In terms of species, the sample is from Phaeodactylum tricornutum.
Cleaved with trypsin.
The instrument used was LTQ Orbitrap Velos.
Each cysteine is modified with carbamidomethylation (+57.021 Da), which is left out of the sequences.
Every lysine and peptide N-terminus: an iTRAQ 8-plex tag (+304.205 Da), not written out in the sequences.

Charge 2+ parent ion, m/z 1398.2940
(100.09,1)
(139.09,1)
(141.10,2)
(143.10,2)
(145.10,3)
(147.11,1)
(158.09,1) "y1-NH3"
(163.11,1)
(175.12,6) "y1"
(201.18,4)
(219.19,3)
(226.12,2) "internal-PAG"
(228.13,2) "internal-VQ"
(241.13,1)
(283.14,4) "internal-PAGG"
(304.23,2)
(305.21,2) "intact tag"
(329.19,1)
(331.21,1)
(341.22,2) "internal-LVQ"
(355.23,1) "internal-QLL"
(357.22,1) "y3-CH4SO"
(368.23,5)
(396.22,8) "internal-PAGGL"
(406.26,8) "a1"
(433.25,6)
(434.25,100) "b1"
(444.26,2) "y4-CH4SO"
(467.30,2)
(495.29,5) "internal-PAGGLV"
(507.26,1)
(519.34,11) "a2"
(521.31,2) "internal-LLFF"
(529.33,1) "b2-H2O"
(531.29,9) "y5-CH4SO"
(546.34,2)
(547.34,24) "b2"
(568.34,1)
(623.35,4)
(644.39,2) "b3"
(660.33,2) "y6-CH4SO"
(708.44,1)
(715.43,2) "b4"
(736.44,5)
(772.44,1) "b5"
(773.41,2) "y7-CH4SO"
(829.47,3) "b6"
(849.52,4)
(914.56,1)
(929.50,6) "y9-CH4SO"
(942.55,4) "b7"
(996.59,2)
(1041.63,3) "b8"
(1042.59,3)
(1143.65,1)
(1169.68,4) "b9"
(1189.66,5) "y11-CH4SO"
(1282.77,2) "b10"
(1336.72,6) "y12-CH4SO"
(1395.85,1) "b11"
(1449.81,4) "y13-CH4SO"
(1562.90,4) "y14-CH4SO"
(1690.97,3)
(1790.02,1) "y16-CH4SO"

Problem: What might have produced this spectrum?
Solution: EIPAGGLVQLLFFIGVLESSVM[Oxidation]R - 0.99

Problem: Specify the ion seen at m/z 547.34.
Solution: The peak at m/z 547.34 belongs to b2, i.e. the first 2 residues (EI), charge 1+.

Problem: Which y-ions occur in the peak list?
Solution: y1.

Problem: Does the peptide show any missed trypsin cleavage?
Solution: No missed cleavages.

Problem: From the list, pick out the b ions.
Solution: b1, b2, b3, b4, b5, b6, b7, b8, b9, b10 and b11.